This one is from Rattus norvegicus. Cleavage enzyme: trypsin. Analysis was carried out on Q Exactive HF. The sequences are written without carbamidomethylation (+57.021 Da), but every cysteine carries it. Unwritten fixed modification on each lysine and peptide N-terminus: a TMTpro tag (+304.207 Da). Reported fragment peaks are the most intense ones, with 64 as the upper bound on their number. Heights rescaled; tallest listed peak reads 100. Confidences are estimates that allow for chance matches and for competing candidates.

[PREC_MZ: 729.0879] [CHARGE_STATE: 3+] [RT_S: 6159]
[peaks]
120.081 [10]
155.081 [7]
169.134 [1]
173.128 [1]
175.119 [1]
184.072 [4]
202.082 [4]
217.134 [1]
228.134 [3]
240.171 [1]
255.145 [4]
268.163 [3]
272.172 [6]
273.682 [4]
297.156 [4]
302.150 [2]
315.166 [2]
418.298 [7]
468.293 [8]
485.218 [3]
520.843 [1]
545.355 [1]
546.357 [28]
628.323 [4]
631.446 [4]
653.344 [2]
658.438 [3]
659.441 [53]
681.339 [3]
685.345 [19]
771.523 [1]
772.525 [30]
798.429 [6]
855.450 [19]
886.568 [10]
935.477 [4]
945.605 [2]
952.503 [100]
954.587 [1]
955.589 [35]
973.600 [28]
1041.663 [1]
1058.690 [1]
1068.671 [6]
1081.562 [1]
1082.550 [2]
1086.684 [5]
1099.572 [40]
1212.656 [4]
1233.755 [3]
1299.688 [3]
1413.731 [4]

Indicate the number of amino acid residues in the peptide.
17 amino acid residues.

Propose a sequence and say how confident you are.
LQILNSIFPGIGCPVPR
Chance of being right: 0.99
Lower-ranked matches: n/a

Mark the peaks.
y1 = 175.119 | y2 = 272.172 | y4 = 468.293 | y5 = 628.323 | y6 = 685.345 | y7 = 798.429 | y8 = 855.450 | y9 = 952.503 | y10 = 1099.572 | y11 = 1212.656 | y12 = 1299.688 | y13 = 1413.731 | b1 = 418.298 | b2 = 546.357 | b3 = 659.441 | b4 = 772.525 | b5 = 886.568 | b6 = 973.600 | b7 = 1086.684 | b8 = 1233.755 | y2-17 = 255.145 | y9-17 = 935.477 | y10-17 = 1082.550 | b6-18 = 955.589 | b7-18 = 1068.671 | a3 = 631.446 | a6 = 945.605 | a7 = 1058.690 | internal PG = 155.081 | internal NS-18 = 184.072 | internal NS = 202.082 | internal LN = 228.134 | internal PGI = 268.163 | internal LNS-18 = 297.156 | internal FPG = 302.150 | internal LNS = 315.166 | internal PGIGC = 485.218 | immonium F = 120.081

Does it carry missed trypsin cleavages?
No missed sites.

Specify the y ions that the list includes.
y1, y2, y4, y5, y6, y7, y8, y9, y10, y11, y12 and y13.